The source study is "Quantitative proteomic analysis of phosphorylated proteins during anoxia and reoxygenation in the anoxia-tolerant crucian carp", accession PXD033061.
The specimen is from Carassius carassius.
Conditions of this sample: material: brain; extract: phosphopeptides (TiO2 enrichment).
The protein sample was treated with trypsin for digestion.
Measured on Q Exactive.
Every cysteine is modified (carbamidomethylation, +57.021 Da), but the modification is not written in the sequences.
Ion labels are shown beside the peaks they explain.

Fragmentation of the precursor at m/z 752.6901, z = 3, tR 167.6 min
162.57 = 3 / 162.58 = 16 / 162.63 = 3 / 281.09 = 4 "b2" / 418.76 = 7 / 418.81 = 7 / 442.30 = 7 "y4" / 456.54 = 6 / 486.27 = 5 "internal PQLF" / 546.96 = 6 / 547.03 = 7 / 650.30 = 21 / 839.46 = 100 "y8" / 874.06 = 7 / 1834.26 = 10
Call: S[+79.9663]IS[+79.9663]IEEPQLFIPDNAPVVK
Reliability: about even, 60%
Runners-up: something else (about even, 40%)